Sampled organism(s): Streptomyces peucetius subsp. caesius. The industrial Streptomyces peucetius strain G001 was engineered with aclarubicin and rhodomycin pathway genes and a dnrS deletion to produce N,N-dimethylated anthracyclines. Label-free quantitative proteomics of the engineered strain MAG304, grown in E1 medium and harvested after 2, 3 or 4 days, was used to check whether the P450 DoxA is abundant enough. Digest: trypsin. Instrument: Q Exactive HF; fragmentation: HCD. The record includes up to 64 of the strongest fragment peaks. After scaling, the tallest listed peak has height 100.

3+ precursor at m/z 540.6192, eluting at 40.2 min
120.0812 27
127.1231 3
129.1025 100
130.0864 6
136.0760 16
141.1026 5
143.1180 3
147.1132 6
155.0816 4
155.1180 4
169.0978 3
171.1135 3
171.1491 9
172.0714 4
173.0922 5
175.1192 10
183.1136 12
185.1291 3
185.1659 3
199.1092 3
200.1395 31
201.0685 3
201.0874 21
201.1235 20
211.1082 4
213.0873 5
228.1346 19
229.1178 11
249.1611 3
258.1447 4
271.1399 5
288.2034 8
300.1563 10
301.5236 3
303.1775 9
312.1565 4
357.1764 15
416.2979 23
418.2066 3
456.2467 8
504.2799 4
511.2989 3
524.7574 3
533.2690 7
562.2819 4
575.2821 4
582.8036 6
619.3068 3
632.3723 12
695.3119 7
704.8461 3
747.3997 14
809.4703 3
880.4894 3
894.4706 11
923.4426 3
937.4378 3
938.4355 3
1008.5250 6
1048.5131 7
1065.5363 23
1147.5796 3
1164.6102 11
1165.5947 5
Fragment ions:
  147.1132 y1 +K
  416.2979 y3 +LR
  632.3723 y5 +TD
  747.3997 y6 +D
  894.4706 y7 +F
  1008.5250 y8 +N
  1065.5363 y9 +G
  533.2690 y9 2+
  1164.6102 y10 +V
  582.8036 y10 2+
  228.1346 b2 +[Carbamidomethyl]-VA
  357.1764 b3 +E
  456.2467 b4 +V
  130.0864 y1-NH3
  1048.5131 y9-NH3
  524.7574 y9-NH3 2+
  1147.5796 y10-NH3
  129.1025 a1
  200.1395 a2
  172.0714 int(GN)
  173.0922 int(AE-CO)
  201.0874 int(AE)
  201.1235 int(EV-CO)
  211.1082 int(EV-H2O)
  229.1178 int(EV)
  271.1399 int(VGN)
  300.1563 int(AEV)
  418.2066 int(VGNF)
  120.0812 immonium F
Candidate peptides:
  [Carbamidomethyl]-VAEVVGNFDTDLRK [70%]
Neutral mass: 1618.836 Da